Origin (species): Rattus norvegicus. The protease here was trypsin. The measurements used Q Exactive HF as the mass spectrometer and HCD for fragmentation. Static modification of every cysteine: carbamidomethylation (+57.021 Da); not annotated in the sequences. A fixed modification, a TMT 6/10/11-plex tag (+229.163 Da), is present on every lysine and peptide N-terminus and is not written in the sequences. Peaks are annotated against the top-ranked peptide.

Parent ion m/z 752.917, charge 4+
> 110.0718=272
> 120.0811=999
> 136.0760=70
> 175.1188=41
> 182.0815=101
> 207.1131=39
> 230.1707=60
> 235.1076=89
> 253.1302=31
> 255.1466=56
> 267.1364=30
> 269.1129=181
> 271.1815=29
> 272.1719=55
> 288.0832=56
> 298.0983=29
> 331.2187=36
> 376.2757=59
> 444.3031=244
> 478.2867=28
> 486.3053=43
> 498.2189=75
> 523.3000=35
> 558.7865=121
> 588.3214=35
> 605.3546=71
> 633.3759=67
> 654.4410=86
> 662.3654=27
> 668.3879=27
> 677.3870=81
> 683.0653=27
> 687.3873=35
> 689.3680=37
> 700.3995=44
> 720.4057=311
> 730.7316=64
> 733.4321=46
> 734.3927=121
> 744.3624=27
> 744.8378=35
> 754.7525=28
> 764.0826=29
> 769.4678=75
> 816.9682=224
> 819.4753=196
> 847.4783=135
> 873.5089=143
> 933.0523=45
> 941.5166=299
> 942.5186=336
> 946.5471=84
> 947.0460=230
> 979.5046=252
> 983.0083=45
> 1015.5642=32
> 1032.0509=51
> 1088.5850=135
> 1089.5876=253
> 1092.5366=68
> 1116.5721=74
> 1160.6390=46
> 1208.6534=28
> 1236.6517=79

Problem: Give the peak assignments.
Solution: 110.07 [H immonium]; 120.08 [F immonium]; 175.12 [y1]; 207.11 [internal SF-CO]; 230.17 [cleaved tag]; 235.11 [internal SF]; 255.15 [y2-NH3]; 272.17 [y2]; 298.10 [internal HC]; 486.31 [y4]; 558.79 [y9 2+]; 588.32 [internal DKD]; 605.35 [b3]; 633.38 [y5]; 677.39 [b13 3+]; 687.39 [internal VDKD]; 720.41 [y6]; 730.73 [b14 3+]; 734.39 [b4]; 816.97 [b10 2+]; 819.48 [y7]; 847.48 [b5]; 873.51 [b11 2+]; 946.55 [b6]; 947.05 [b12 2+]; 979.50 [y8]; 1015.56 [b13 2+]; 1032.05 [y15 2+]; 1116.57 [y9]; 1160.64 [b8]

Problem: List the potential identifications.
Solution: {"LFDELVVDKDLFHCVSFTIPR": "99%"}

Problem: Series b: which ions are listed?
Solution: b3, b4, b5, b6, b8, b10, b11, b12, b13 and b14.